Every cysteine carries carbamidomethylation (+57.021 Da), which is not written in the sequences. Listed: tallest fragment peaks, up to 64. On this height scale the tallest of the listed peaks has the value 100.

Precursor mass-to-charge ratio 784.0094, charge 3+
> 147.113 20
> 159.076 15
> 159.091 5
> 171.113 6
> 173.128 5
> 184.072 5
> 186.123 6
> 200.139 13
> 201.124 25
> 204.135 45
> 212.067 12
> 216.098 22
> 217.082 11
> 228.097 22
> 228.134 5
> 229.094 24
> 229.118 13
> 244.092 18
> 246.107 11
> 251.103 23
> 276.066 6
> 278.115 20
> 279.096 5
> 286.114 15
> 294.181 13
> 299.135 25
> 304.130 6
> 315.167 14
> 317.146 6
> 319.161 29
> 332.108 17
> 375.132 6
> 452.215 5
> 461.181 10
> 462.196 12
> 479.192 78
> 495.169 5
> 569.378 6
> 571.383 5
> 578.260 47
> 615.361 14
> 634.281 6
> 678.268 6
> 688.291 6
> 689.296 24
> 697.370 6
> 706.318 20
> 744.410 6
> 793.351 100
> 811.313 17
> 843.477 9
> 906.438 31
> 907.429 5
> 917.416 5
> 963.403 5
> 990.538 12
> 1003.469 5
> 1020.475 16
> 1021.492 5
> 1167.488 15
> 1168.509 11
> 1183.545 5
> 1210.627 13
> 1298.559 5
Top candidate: TGSAYSEDLGADYNLSQVCDGK
Posterior probability: 99%
Elemental formula: C97H148N26O40S
Calculated monoisotopic mass: 2349.0067 Da
Backbone bonds with an ion: 15 of 21
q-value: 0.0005
Organism: Equus caballus
Residues the ladder does not order: T1-G2, Y5-D8, L9-A11
Ion assignments: 147.113 = y1 | 159.076 = b2 | 171.113 = internal LG | 173.128 = internal LS-CO | 186.123 = y2-H2O | 200.139 = internal NL-CO | 201.124 = internal LS | 204.135 = y2 | 216.098 = internal SQ | 217.082 = internal SE | 228.097 = b3-H2O | 228.134 = internal NL | 229.118 = internal DL | 244.092 = internal GAD | 246.107 = b3 | 251.103 = internal YS | 276.066 = internal CD | 278.115 = internal YN | 279.096 = internal DY | 299.135 = b4-H2O | 315.167 = internal NLS | 317.146 = b4 | 319.161 = y3 | 332.108 = internal SED | 375.132 = internal VCD | 461.181 = y4-H2O | 462.196 = b5-H2O | 479.192 = y4 | 495.169 = internal YSED | 578.260 = y5 | 678.268 = b7-H2O | 689.296 = y6-NH3 | 706.318 = y6 | 793.351 = y7 | 811.313 = b8 | 906.438 = y8 | 963.403 = b10-H2O | 1020.475 = y9 | 1167.488 = b12 | 1183.545 = y10 | 1298.559 = y11

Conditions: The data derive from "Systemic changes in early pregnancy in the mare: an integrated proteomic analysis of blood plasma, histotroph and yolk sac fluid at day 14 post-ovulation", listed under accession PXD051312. This sample is of Equus caballus origin. Proteolysis: trypsin. Fragmentation type: HCD.